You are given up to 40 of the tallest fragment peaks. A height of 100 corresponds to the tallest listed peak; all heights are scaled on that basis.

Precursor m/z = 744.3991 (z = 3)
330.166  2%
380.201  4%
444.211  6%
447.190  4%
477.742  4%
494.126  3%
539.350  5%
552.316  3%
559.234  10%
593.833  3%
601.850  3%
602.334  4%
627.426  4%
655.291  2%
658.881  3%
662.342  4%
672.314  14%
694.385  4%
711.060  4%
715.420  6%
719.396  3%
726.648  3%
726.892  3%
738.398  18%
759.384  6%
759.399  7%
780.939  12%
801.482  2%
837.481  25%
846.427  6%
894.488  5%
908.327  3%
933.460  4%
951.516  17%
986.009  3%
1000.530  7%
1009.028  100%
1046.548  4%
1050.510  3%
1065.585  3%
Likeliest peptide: LTQRMLLSQTKC[Carbamidomethyl]QLSIDPV
ID confidence: tentative
Alternative assignments: none in contention
Annotation: 330.166 = y3; 738.398 = prec-H2O³⁺; 951.516 = b16²⁺; 1000.530 = b17-NH3²⁺; 1009.028 = b17²⁺

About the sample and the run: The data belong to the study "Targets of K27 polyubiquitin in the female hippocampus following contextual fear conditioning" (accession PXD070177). Species sampled: Rattus norvegicus. The study identifies proteins modified by K27-linked polyubiquitin in the dorsal hippocampus CA1 region of female rats after contextual fear conditioning, compared with naive animals. K27 polyubiquitinated proteins were immunoprecipitated and analysed by LC-MS/MS, with each sample run in duplicate. Sample details: strain: Sprague-Dawley; material: dorsal hippocampus CA1; extract: K27 polyubiquitin immunoprecipitation; sex: female. Proteolysis: trypsin. Mass spectrometer: Bruker Daltonics timsTOF series.